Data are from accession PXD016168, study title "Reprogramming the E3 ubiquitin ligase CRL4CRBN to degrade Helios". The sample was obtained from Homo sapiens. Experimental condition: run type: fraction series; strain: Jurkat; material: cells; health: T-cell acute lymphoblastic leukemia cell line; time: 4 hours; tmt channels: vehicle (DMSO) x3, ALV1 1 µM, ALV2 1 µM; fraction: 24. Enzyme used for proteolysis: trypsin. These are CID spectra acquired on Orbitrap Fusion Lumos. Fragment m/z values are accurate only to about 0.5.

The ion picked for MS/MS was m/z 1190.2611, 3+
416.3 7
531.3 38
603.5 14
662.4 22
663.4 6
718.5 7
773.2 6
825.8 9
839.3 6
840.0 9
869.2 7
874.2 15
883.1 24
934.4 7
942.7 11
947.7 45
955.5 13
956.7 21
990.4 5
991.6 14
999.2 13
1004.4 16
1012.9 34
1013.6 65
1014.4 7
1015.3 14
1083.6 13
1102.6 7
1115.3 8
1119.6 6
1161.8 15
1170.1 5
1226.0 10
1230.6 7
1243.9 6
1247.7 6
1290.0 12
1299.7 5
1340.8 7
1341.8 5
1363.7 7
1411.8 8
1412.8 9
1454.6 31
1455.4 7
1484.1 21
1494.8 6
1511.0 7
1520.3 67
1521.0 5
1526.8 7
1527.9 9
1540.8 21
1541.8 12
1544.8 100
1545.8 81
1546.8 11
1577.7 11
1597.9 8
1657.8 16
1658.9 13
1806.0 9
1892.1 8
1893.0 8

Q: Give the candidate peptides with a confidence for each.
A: [TMT6plex]-ADDMPPVQGTVAEHSFLPAEQQGSEDNLK[TMT6plex], probability 99%

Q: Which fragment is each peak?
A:
b2 416.3
b3 531.3
y3 603.5
b4 662.4
b4 iso1 663.4
y4 718.5
y12^2+ 773.2
b15-18^2+ 874.2
b15^2+ 883.1
b16-18^2+ 947.7
b7 955.5
b16^2+ 956.7
y7 991.6
b17^2+ 1012.9
y16^2+ 1015.3
b8 1083.6
y8-17 1102.6
y18^2+ 1115.3
y8 1119.6
b20^2+ 1161.8
b21^2+ 1226.0
y9-17 1230.6
y21^2+ 1243.9
y9 1247.7
b22^2+ 1290.0
b11 1340.8
b11 iso1 1341.8
b12 1411.8
y25^2+ 1454.6
b26^2+ 1484.1
y26-18^2+ 1511.0
y26^2+ 1520.3
y12-18 1526.8
y12-17 1527.9
b13 1540.8
b13 iso1 1541.8
y12 1544.8
y12 iso1 1545.8
y27^2+ 1577.7
y13 1657.8
y13 iso1 1658.9
y15 1892.1
y15 iso1 1893.0

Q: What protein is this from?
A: Biorientation of chromosomes in cell division protein 1-like 1 (BOD1L1, Q8NFC6), residues 2536 to 2564.